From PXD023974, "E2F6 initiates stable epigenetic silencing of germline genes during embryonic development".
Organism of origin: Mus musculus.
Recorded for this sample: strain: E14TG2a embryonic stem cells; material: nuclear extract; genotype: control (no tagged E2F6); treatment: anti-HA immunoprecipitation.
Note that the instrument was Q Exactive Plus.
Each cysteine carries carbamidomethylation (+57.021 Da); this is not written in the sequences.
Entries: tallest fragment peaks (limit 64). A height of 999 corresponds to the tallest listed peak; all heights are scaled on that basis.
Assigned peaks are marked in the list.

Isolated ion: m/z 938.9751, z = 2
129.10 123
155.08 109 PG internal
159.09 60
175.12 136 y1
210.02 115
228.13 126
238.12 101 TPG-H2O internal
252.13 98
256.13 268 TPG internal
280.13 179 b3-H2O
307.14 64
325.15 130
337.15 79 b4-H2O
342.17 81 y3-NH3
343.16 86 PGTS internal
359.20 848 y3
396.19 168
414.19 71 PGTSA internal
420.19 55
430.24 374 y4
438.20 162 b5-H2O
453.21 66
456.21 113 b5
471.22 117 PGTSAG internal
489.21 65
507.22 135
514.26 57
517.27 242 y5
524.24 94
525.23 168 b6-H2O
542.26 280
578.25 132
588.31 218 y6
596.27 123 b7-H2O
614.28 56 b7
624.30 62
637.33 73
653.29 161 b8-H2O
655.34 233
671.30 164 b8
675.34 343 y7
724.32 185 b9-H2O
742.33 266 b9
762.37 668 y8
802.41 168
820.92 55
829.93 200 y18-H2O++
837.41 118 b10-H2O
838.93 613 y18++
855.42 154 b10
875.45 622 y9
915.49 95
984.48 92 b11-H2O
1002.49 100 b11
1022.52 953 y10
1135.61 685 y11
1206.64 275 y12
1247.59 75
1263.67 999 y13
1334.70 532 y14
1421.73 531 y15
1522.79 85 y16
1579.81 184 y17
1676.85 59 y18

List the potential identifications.
  [Acetyl]-GTPGTSAGALFLSSASAPSR: near certain

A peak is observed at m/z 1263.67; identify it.
The peak at m/z 1263.67 belongs to y13, i.e. the last 13 residues (GALFLSSASAPSR), charge 1+.

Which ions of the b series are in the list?
b5, b7, b8, b9, b10 and b11.

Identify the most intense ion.
The ion at m/z 1263.67 is y13, corresponding to the last 13 residues (GALFLSSASAPSR), charge 1+.

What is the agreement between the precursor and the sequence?
The calculated value is m/z 938.9736, and the resulting error is +1.6 ppm.